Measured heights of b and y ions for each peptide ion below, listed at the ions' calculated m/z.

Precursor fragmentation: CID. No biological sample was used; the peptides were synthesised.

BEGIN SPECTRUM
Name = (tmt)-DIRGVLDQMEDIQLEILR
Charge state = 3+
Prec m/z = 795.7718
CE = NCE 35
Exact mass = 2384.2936
307.695(0.02) "b_3^2"
345.197(0.14) "b_1"
385.740(0.03) "b_5^2"
386.240(0.02) "y_6^2"
401.287(0.06) "y_3"
442.282(0.03) "b_6^2"
442.782(0.03) "y_7^2"
458.281(0.07) "b_2"
499.795(1.00) "b_7^2"
530.330(0.05) "y_4"
563.825(0.10) "b_8^2"
614.382(0.02) "b_3"
629.345(0.07) "b_9^2"
630.337(0.08) "y_10^2"
643.414(0.10) "y_5"
671.404(0.04) "b_4"
693.866(0.10) "b_10^2"
694.366(0.09) "y_11^2"
751.880(0.84) "y_12^2"
770.472(0.17) "b_5"
771.472(0.14) "y_6"
808.422(0.07) "y_13^2"
857.956(0.01) "y_14^2"
871.951(0.17) "b_13^2"
883.556(0.05) "b_6"
884.556(0.29) "y_7"
886.467(0.03) "y_15^2"
928.493(0.06) "b_14^2"
964.517(0.11) "y_16^2"
993.014(0.11) "b_15^2"
998.583(0.04) "b_7"
999.583(0.14) "y_8"
1021.059(0.38) "y_17^2"
1049.556(0.06) "b_16^2"
1126.642(0.02) "b_8"
1128.626(0.09) "y_9"
1259.666(0.04) "y_10"
1387.725(0.23) "y_11"
1502.752(0.02) "y_12"
END SPECTRUM

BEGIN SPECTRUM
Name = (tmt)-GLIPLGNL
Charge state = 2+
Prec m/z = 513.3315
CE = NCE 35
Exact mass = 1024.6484
246.145(0.03) "y_2"
287.192(0.02) "b_1"
303.166(0.05) "y_3"
400.276(1.00) "b_2"
416.250(0.02) "y_4"
723.497(0.10) "b_5"
780.518(0.06) "b_6"
894.561(0.04) "b_7"
END SPECTRUM

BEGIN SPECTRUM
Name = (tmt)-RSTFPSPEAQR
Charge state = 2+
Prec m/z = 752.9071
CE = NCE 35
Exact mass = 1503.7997
303.178(0.03) "y_2"
344.175(0.36) "y_6^2"
374.215(0.78) "y_3"
386.271(0.27) "b_1"
473.303(0.08) "b_2"
501.782(0.02) "b_7^2"
560.275(0.03) "y_10^2"
566.303(0.32) "b_8^2"
574.351(0.08) "b_3"
600.310(0.19) "y_5"
601.822(0.14) "b_9^2"
665.851(0.63) "b_10^2"
687.342(0.10) "y_6"
721.419(0.41) "b_4"
784.395(0.36) "y_7"
818.472(0.05) "b_5"
905.504(0.17) "b_6"
931.463(0.19) "y_8"
1002.557(0.02) "b_7"
1032.511(0.25) "y_9"
1119.543(0.73) "y_10"
1131.600(1.00) "b_8"
1202.637(0.08) "b_9"
1330.695(0.44) "b_10"
END SPECTRUM

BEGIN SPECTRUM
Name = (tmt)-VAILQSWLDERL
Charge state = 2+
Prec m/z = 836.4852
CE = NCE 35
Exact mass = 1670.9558
288.203(0.06) "y_2"
329.239(0.12) "b_1"
400.276(0.18) "b_2"
417.246(0.40) "y_3"
513.360(0.18) "b_3"
523.767(0.02) "y_8^2"
532.273(0.03) "y_4"
626.444(0.17) "b_4"
636.851(0.04) "y_10^2"
645.357(0.04) "y_5"
672.370(0.02) "y_11^2"
754.502(0.17) "b_5"
770.938(1.00) "b_11^2"
841.534(0.05) "b_6"
918.468(0.10) "y_7"
1027.614(0.05) "b_7"
1046.526(0.17) "y_8"
1140.698(0.07) "b_8"
1159.611(0.18) "y_9"
1255.725(0.52) "b_9"
1272.695(0.09) "y_10"
1343.732(0.22) "y_11"
1384.767(0.05) "b_10"
END SPECTRUM

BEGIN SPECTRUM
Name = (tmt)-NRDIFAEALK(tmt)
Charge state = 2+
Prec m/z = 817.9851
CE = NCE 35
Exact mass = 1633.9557
344.213(0.09) "b_1"
376.276(0.81) "y_1"
473.769(0.05) "b_6^2"
489.360(0.31) "y_2"
500.314(0.30) "b_2"
510.818(0.02) "y_7^2"
538.290(0.08) "b_7^2"
560.397(1.00) "y_3"
573.809(0.10) "b_8^2"
615.341(0.69) "b_3"
630.351(0.10) "b_9^2"
646.382(0.30) "y_9^2"
689.440(0.23) "y_4"
728.425(0.18) "b_4"
760.477(0.27) "y_5"
875.494(0.13) "b_5"
907.545(0.25) "y_6"
946.531(0.17) "b_6"
1020.629(0.89) "y_7"
1075.573(0.94) "b_7"
1135.656(0.54) "y_8"
1146.610(0.26) "b_8"
1259.695(0.62) "b_9"
1291.757(0.06) "y_9"
END SPECTRUM

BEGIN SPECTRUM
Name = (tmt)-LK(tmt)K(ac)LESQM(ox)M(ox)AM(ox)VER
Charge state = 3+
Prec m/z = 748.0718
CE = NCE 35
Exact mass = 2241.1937
304.162(0.03) "y_2"
343.254(0.04) "b_1"
350.760(0.05) "b_2^2"
403.230(0.04) "y_3"
435.812(0.10) "b_3^2"
458.190(0.01) "y_7^2"
492.355(0.46) "b_4^2"
522.220(0.01) "y_8^2"
550.265(0.05) "y_4"
556.876(0.46) "b_5^2"
565.736(0.04) "y_9^2"
600.392(0.09) "b_6^2"
621.302(0.08) "y_5"
630.257(0.07) "y_10^2"
664.421(0.21) "b_7^2"
686.799(0.05) "y_11^2"
700.512(1.00) "b_2"
737.939(0.03) "b_8^2"
768.338(0.06) "y_6"
771.852(0.02) "y_12^2"
811.457(0.11) "b_9^2"
846.975(0.23) "b_10^2"
870.618(0.04) "b_3"
915.373(0.09) "y_7"
920.493(0.14) "b_11^2"
950.481(0.07) "y_13^2"
970.027(0.07) "b_12^2"
983.702(0.04) "b_4"
1034.548(0.39) "b_13^2"
1043.432(0.40) "y_8"
1112.744(0.08) "b_5"
1130.464(0.11) "y_9"
1199.776(0.05) "b_6"
1259.506(0.05) "y_10"
1327.835(0.02) "b_7"
1372.591(0.01) "y_11"
END SPECTRUM

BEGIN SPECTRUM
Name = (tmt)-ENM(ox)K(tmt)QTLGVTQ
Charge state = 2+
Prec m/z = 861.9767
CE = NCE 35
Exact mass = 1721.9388
248.124(0.01) "y_2"
359.213(0.04) "b_1"
473.256(0.03) "b_2"
517.298(0.02) "y_5"
553.307(0.04) "b_5^2"
603.831(0.09) "b_6^2"
618.346(0.02) "y_6"
620.291(0.01) "b_3"
660.373(0.31) "b_7^2"
688.884(0.33) "b_8^2"
738.418(1.00) "b_9^2"
746.404(0.02) "y_7"
788.942(0.73) "b_10^2"
977.549(0.03) "b_4"
1103.662(0.02) "y_8"
1105.608(0.04) "b_5"
1206.655(0.03) "b_6"
1319.739(0.03) "b_7"
1364.740(0.02) "y_10"
1376.761(0.01) "b_8"
1475.829(0.03) "b_9"
END SPECTRUM

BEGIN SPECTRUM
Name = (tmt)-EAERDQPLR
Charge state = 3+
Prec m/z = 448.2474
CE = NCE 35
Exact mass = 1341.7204
175.119(0.32) "y_1"
193.132(0.03) "y_3^2"
288.203(0.08) "y_2"
314.674(0.02) "y_5^2"
358.200(0.15) "b_4^2"
359.213(0.14) "b_1"
385.256(0.38) "y_3"
392.725(0.29) "y_6^2"
415.714(1.00) "b_5^2"
430.250(0.41) "b_2"
457.246(0.03) "y_7^2"
479.743(0.47) "b_6^2"
492.765(0.20) "y_8^2"
513.314(0.28) "y_4"
528.270(0.20) "b_7^2"
559.292(0.25) "b_3"
584.812(0.77) "b_8^2"
628.341(0.10) "y_5"
715.394(0.01) "b_4"
830.421(0.02) "b_5"
END SPECTRUM

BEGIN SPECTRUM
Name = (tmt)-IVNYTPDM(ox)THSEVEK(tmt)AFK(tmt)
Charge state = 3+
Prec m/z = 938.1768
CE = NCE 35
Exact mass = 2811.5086
343.254(0.01) "b_1"
376.276(0.01) "y_1"
442.323(0.01) "b_2"
476.323(0.01) "y_4^2"
523.344(0.01) "y_2"
556.366(0.01) "b_3"
594.381(0.01) "y_3"
719.429(0.01) "b_4"
766.945(0.01) "y_9^2"
817.469(0.01) "y_10^2"
820.477(0.02) "b_5"
890.987(0.02) "y_11^2"
917.529(1.00) "b_6"
997.027(0.01) "y_13^2"
1032.556(0.02) "b_7"
1047.551(0.01) "y_14^2"
1145.593(0.01) "b_16^2"
1219.127(0.01) "b_17^2"
1235.638(0.03) "y_17^2"
END SPECTRUM

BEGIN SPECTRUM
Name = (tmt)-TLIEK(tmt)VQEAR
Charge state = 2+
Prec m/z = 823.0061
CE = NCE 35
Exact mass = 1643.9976
246.156(0.42) "y_2"
331.218(0.39) "b_1"
375.199(0.09) "y_3"
444.302(0.51) "b_2"
480.295(0.41) "y_6^2"
503.257(0.14) "y_4"
522.347(0.16) "b_5^2"
544.817(0.08) "y_7^2"
557.386(0.47) "b_3"
571.881(0.12) "b_6^2"
601.359(0.12) "y_8^2"
602.326(0.21) "y_5"
635.910(0.32) "b_7^2"
657.901(0.20) "y_9^2"
686.429(0.84) "b_4"
700.432(0.50) "b_8^2"
735.950(1.00) "b_9^2"
959.584(0.95) "y_6"
1043.687(0.30) "b_5"
1088.626(0.64) "y_7"
1142.755(0.32) "b_6"
1201.710(0.49) "y_8"
1270.813(0.24) "b_7"
1314.794(0.39) "y_9"
1399.856(0.93) "b_8"
1470.893(0.46) "b_9"
END SPECTRUM

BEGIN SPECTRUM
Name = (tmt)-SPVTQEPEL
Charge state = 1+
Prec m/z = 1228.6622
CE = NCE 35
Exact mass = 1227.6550
513.323(0.08) "b_3"
614.371(0.08) "b_4"
742.430(0.23) "b_5"
871.472(1.00) "b_6"
912.467(0.16) "y_8"
968.525(0.02) "b_7"
1097.568(0.19) "b_8"
END SPECTRUM

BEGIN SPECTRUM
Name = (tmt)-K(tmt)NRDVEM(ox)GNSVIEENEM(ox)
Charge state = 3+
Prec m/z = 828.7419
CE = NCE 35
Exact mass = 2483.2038
295.096(0.02) "y_2"
409.139(0.06) "y_3"
429.290(0.01) "b_3^2"
486.803(0.16) "b_4^2"
536.337(0.04) "b_5^2"
538.181(0.02) "y_4"
587.428(0.01) "b_1"
600.859(0.12) "b_6^2"
667.224(0.06) "y_5"
674.376(0.06) "b_7^2"
702.887(0.04) "b_8^2"
759.909(0.12) "b_9^2"
780.308(0.19) "y_6"
803.425(0.18) "b_10^2"
852.959(0.54) "b_11^2"
879.376(0.02) "y_7"
909.501(1.00) "b_12^2"
966.408(0.04) "y_8"
972.599(0.05) "b_4"
974.022(0.67) "b_13^2"
1038.543(0.56) "b_14^2"
1080.451(0.02) "y_9"
1095.565(0.38) "b_15^2"
1137.473(0.01) "y_10"
1160.086(0.48) "b_16^2"
END SPECTRUM